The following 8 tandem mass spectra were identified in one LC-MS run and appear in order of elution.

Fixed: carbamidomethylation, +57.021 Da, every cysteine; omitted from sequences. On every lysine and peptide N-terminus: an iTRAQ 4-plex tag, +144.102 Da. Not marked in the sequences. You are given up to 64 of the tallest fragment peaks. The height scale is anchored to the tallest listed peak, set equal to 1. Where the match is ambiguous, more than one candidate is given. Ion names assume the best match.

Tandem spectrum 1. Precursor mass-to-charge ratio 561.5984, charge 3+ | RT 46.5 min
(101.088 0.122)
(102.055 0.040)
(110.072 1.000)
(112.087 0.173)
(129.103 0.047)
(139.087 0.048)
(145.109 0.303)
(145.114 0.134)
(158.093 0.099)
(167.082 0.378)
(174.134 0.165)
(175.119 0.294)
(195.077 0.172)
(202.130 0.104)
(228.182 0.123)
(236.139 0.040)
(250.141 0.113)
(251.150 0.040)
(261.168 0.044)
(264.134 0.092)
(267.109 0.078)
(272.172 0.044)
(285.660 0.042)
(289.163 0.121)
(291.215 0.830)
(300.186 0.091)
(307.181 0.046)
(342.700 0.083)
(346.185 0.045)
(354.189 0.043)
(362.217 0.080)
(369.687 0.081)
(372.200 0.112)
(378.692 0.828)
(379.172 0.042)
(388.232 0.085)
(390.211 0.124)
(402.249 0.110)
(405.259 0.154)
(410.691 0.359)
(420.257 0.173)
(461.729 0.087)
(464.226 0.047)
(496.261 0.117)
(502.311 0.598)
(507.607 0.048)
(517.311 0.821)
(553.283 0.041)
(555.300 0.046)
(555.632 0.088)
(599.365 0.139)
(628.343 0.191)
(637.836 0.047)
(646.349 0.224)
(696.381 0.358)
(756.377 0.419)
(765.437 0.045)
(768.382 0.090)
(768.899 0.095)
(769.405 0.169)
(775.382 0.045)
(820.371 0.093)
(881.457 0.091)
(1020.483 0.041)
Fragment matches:
  291.22 y1+
  405.26 y2+
  502.31 y3+
  599.37 y4+
  300.19 y4++
  820.37 b6+
  410.69 b6++
  388.23 y2-NH3+
  765.44 y6-H3PO4+
  756.38 b6-CH4SO+
  112.09 imm(R-NH3)
  145.11 intact tag
Rank 1: M(ox)RDAADPS(ph)PPNK, probability 90%
Cleavages seen: 5 of 11
Order not shown by the fragments: M1-D6, P7-S8

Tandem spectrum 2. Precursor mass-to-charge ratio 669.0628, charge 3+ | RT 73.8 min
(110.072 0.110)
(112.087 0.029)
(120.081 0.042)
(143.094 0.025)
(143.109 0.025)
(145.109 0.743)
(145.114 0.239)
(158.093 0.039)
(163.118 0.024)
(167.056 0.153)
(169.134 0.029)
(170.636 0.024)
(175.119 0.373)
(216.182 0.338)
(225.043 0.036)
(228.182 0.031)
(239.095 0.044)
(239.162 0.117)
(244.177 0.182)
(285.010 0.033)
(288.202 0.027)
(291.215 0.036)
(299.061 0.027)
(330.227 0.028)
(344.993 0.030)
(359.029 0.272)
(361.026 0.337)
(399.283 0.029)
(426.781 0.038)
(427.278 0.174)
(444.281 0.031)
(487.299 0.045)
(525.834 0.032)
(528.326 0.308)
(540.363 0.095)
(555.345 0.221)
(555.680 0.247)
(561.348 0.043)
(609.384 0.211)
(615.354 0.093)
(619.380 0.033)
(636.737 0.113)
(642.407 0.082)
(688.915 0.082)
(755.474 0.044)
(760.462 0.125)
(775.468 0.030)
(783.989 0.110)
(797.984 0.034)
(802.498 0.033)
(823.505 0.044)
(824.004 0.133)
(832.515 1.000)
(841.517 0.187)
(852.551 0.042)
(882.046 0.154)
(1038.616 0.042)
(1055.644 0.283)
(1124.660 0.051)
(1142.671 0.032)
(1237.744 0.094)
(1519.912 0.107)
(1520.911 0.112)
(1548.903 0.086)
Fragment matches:
  175.12 y1+
  288.20 y2+
  487.30 y4+
  615.35 y5+
  444.28 y6++
  1055.64 y8+
  528.33 y8++
  244.18 b1+
  158.09 y1-NH3+
  1038.62 y8-NH3+
  1124.66 y9-H3PO4+
  1237.74 y10-H3PO4+
  619.38 y10-H3PO4++
  755.47 y11-H3PO4++
  783.99 y12-H3PO4++
  832.52 y13-H3PO4++
  852.55 b6-H3PO4+
  426.78 b6-H3PO4++
  216.18 a1+
  427.28 int. PGK
  540.36 int. PGKL
  112.09 imm(R-NH3)
  145.11 intact tag
Rank 1: VPGKLS(ph)PAKQAQLR, probability 99%
Cleavages seen: 7 of 13
Order not shown by the fragments: P2-S6, P7-A8, A11-Q12

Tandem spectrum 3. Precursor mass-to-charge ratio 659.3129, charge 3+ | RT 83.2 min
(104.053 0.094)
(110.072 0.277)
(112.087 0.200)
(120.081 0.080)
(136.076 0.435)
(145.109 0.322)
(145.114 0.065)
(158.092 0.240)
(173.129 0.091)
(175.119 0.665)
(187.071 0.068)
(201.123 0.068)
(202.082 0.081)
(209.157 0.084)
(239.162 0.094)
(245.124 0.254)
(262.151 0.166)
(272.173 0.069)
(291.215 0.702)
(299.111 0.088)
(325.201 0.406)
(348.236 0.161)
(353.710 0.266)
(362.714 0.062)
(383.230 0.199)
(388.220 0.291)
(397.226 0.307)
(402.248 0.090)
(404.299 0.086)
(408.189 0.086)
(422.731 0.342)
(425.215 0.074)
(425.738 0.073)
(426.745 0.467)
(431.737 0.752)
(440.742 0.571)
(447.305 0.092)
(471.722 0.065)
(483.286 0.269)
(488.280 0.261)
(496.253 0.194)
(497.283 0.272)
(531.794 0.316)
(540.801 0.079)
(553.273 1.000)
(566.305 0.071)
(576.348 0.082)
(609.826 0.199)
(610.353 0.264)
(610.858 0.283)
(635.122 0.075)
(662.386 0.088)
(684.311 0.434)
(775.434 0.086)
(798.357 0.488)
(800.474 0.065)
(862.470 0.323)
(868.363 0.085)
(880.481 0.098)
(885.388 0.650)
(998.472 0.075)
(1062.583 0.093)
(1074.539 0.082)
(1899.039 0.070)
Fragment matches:
  175.12 y1+
  262.15 y2+
  425.22 y3+
  496.25 y4+
  553.27 y5+
  684.31 y6+
  798.36 y7+
  885.39 y8+
  998.47 y9+
  209.16 b1++
  158.09 y1-NH3+
  245.12 y2-NH3+
  408.19 y3-NH3+
  868.36 y8-NH3+
  325.20 b3-H3PO4++
  353.71 b4-H3PO4++
  397.23 b5-H3PO4++
  880.48 b6-H3PO4+
  440.74 b6-H3PO4++
  497.28 b7-H3PO4++
  540.80 b8-H3PO4++
  173.13 int. SL-CO
  201.12 int. SL
  202.08 int. SN
  104.05 imm(M)
  112.09 imm(R-NH3)
  136.08 imm(Y)
  145.11 intact tag
Rank 1: KYS(ph)GSSLSNMGAYSR, probability 95%; KYSGS(ph)SLSNMGAYSR, probability 5%
Too few site-determining ions to place the modification firmly.
Cleavages seen: 10 of 14
Order not shown by the fragments: Y2-S6

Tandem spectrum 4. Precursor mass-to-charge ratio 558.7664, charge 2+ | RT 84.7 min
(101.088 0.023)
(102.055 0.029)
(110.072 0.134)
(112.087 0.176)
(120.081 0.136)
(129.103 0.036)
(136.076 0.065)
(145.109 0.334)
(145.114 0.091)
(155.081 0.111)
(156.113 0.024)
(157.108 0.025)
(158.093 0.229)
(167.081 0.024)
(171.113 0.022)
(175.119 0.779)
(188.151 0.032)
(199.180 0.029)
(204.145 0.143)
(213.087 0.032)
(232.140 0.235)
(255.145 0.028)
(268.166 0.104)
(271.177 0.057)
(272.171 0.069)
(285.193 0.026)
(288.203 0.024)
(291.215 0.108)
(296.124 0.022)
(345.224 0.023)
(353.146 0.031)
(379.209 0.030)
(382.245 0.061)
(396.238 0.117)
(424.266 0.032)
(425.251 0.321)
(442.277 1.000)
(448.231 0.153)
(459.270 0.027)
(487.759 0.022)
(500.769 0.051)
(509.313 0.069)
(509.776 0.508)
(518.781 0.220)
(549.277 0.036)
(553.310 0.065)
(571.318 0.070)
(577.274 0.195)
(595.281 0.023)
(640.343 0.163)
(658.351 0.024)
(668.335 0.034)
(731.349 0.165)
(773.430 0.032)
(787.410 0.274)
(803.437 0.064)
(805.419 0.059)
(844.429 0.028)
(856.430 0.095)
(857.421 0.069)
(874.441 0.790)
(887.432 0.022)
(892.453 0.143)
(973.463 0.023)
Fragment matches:
  175.12 y1+
  345.22 y3+
  442.28 y4+
  571.32 y5+
  232.14 b1+
  379.21 b2+
  157.11 y1-H2O+
  158.09 y1-NH3+
  424.27 y4-H2O+
  425.25 y4-NH3+
  553.31 y5-H2O+
  640.34 y6-H3PO4+
  448.23 b3-H3PO4+
  577.27 b4-H3PO4+
  787.41 b6-H3PO4+
  844.43 b7-H3PO4+
  204.15 a1+
  509.78 precursor-H3PO4++
  171.11 int. LG
  268.17 int. PLG
  102.06 imm(E)
  112.09 imm(R-NH3)
  120.08 imm(F)
  145.11 intact tag
Rank 1: SFS(ph)EPLGR, probability 90%; S(ph)FSEPLGR, probability 10%
Too few site-determining ions to place the modification firmly.
Cleavages seen: 6 of 7
Order not shown by the fragments: L6-G7

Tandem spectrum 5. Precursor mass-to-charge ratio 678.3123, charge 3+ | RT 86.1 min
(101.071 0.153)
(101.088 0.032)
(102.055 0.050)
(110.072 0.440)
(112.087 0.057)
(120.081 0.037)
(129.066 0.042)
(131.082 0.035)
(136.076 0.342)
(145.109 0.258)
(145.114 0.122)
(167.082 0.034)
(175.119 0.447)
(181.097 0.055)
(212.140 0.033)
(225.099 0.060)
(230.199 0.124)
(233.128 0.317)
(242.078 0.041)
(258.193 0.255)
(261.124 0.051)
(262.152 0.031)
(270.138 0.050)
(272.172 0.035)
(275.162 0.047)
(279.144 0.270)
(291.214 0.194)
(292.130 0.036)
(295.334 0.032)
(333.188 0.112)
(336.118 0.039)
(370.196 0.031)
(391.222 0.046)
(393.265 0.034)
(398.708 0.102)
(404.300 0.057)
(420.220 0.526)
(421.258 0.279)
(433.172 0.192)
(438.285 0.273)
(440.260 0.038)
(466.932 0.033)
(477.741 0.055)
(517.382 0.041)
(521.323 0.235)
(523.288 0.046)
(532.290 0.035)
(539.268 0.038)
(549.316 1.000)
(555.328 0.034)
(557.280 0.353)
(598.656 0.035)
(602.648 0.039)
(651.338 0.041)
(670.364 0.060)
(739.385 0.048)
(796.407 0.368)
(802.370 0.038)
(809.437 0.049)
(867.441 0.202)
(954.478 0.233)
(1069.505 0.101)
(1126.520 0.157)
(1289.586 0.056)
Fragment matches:
  175.12 y1+
  262.15 y2+
  333.19 y3+
  420.22 y4+
  557.28 y5+
  279.14 y5++
  670.36 y6+
  258.19 b1+
  421.26 b2+
  549.32 b3+
  809.44 b5+
  539.27 y5-H2O+
  270.14 y5-H2O++
  739.39 y7-H3PO4+
  370.20 y7-H3PO4++
  796.41 y8-H3PO4+
  398.71 y8-H3PO4++
  867.44 y9-H3PO4+
  954.48 y10-H3PO4+
  477.74 y10-H3PO4++
  1069.51 y11-H3PO4+
  1126.52 y12-H3PO4+
  1289.59 y13-H3PO4+
  532.29 b3-NH3+
  230.20 a1+
  393.27 a2+
  521.32 a3+
  129.07 int. AG
  225.10 int. HS
  233.13 int. PY-CO
  261.12 int. PY
  292.13 int. YQ
  336.12 int. YGD
  433.17 int. PYGD
  101.07 imm(Q)
  110.07 imm(H)
  112.09 imm(R-NH3)
  136.08 imm(Y)
  145.11 intact tag
Rank 1: LYQPYGDSAGS(ph)LHSASR, probability 99%
Cleavages seen: 10 of 16
Order not shown by the fragments: P4-Y5, G6-S11

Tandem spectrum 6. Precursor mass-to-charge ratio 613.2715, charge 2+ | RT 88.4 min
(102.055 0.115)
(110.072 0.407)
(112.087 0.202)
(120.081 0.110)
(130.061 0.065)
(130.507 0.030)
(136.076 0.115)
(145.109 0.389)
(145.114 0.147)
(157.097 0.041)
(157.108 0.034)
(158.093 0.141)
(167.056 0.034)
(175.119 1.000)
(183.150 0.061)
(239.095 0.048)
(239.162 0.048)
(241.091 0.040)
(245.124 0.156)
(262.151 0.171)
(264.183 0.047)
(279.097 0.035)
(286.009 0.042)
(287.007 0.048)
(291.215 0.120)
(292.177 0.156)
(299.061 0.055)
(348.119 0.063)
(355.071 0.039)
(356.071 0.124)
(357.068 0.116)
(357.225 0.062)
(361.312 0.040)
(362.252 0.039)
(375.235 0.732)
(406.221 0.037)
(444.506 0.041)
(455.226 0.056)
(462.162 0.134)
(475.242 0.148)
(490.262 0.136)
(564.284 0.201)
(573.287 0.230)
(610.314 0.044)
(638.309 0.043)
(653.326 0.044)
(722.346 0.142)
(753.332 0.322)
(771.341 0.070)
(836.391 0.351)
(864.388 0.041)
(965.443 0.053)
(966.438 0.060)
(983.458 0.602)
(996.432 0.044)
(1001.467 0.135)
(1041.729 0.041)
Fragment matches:
  175.12 y1+
  262.15 y2+
  375.24 y3+
  490.26 y4+
  653.33 y5+
  292.18 b1+
  406.22 b2+
  157.11 y1-H2O+
  158.09 y1-NH3+
  245.12 y2-NH3+
  357.23 y3-H2O+
  722.35 y6-H3PO4+
  836.39 y7-H3PO4+
  475.24 b3-H3PO4+
  638.31 b4-H3PO4+
  753.33 b5-H3PO4+
  264.18 a1+
  564.28 precursor-H3PO4++
  279.10 int. YD
  112.09 imm(R-NH3)
  120.08 imm(F)
  136.08 imm(Y)
  145.11 intact tag
Rank 1: FNS(ph)YDISR, probability 99%
Cleavages seen: 7 of 7
Order not shown by the fragments: none

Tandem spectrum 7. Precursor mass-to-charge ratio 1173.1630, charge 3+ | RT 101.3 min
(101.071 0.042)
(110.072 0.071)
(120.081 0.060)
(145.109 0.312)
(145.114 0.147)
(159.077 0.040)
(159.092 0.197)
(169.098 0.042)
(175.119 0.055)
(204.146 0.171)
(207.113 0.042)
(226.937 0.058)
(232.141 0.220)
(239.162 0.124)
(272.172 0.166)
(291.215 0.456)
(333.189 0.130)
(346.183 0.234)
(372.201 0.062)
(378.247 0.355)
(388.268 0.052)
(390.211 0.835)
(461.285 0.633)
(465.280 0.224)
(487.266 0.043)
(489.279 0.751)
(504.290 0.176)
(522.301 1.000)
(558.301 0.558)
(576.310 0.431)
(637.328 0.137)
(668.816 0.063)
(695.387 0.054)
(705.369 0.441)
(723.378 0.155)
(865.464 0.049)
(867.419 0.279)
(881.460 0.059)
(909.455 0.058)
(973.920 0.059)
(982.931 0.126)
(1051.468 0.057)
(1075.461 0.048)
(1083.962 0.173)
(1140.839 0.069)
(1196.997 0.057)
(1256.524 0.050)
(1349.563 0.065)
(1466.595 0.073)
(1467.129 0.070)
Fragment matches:
  291.22 y1+
  378.25 y2+
  465.28 y3+
  522.30 y4+
  637.33 y5+
  867.42 y7+
  232.14 b1+
  333.19 b2+
  390.21 b3+
  489.28 b4+
  576.31 b5+
  723.38 b6+
  909.46 b7+
  504.29 y4-H2O+
  1051.47 y9-H3PO4+
  982.93 y16-H3PO4++
  1083.96 y18-H3PO4++
  372.20 b3-H2O+
  558.30 b5-H2O+
  705.37 b6-H2O+
  204.15 a1+
  461.29 a4+
  695.39 a6+
  881.46 a7+
  159.08 int. TG
  101.07 imm(Q)
  120.08 imm(F)
  159.09 imm(W)
  145.11 intact tag
Rank 1: STGVSFWTQDSDENEQERQS(ph)DTEDGSSK, probability 90%; STGVSFWTQDS(ph)DENEQERQSDTEDGSSK, probability 5%
Too few site-determining ions to place the modification firmly.
Cleavages seen: 13 of 27
Order not shown by the fragments: T8-D21, T22-E23

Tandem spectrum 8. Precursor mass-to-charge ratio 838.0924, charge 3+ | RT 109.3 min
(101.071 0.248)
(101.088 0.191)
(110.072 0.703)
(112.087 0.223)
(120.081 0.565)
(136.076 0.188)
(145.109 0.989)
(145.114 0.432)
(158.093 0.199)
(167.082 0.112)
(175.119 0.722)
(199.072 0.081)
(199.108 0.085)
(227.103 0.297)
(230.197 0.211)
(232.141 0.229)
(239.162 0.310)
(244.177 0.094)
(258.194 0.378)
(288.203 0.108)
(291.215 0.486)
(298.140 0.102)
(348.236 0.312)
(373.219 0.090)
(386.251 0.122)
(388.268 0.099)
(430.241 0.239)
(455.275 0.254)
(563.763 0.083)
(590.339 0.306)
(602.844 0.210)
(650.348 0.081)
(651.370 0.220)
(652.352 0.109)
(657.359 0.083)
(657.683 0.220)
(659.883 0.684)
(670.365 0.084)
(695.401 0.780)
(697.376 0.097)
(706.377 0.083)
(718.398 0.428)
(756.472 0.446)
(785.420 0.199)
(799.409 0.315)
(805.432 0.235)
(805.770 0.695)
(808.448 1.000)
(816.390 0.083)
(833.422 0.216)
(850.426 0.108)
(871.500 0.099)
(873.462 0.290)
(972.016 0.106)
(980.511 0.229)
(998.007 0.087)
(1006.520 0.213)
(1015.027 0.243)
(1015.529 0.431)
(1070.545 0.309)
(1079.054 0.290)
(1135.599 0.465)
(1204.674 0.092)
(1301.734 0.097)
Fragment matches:
  175.12 y1+
  232.14 y2+
  756.47 y7+
  871.50 y8+
  659.88 y12++
  695.40 y13++
  808.45 y15++
  980.51 y18++
  258.19 b1+
  386.25 b2+
  158.09 y1-NH3+
  1204.67 y11-NH3+
  602.84 y11-NH3++
  1301.73 y12-NH3+
  651.37 y12-NH3++
  1015.03 y19-H3PO4++
  1079.05 y20-H3PO4++
  455.28 b3-H3PO4+
  670.37 b5-H3PO4+
  799.41 b6-H3PO4+
  230.20 a1+
  805.43 precursor-H3PO4+++
  199.11 int. EP-CO
  227.10 int. EP
  298.14 int. PEA
  101.07 imm(Q)
  112.09 imm(R-NH3)
  145.11 intact tag
  1015.53 y19-H3PO4++ isotope
Rank 1: LQS(ph)SQEPEAPPPRDVALLQGR, probability 98%
Cleavages seen: 10 of 20
Order not shown by the fragments: S4-E6, P7-E8, P10-R13, V15-Q19

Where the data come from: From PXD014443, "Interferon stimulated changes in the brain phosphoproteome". Species: Mus musculus. The sample: material: primary astrocytes; extract: singly phosphorylated peptides; fraction: 2. The digest was prepared with trypsin. The instrument in this experiment was Q Exactive.